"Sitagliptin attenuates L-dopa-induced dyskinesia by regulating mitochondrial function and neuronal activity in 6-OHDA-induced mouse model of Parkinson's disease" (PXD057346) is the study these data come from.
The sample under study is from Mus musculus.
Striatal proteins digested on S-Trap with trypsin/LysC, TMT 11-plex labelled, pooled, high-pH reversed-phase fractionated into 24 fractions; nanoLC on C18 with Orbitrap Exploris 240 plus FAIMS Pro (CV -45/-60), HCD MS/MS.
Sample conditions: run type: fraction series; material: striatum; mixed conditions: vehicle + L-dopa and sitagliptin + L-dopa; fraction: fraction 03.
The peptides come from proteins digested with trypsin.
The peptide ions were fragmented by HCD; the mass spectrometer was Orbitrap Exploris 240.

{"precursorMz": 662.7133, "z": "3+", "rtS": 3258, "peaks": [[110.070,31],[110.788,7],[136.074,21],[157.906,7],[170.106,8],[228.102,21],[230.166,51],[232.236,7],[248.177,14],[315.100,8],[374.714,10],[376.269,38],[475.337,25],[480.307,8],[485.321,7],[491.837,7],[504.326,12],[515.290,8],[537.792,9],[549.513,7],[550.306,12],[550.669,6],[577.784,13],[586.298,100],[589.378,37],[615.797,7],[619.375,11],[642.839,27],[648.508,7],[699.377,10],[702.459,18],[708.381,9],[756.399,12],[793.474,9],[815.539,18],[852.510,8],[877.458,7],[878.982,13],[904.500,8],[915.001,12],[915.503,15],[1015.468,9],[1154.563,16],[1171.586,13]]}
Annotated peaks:
| m/z | ion |
|---|---|
| 376.269 | y1 +K(tmt) |
| 475.337 | y2 +V |
| 589.378 | y3 +N |
| 702.459 | y4 +L |
| 815.539 | y5 +L |
| 480.307 | b2 +(tmt)-HL |
| 1171.586 | b7 |
| 586.298 | b7²⁺ |
| 642.839 | b8²⁺ +L |
| 699.377 | b9²⁺ +L |
| 756.399 | b10²⁺ +N |
| 619.375 | b3-NH3 |
| 374.714 | b4-NH3²⁺ |
| 1154.563 | b7-NH3 |
| 577.784 | b7-NH3²⁺ |
| 110.070 | imm(H) |
| 136.074 | imm(Y) |
| 230.166 | whole tag |
Peptide: (tmt)-HLREYQDLLNVK(tmt) (secure, 99%)
Mods: a TMT 6/10/11-plex tag on the N-terminus and a TMT 6/10/11-plex tag on K12 | Mass error: -14.2 ppm | Bonds covered: 6 of 11 | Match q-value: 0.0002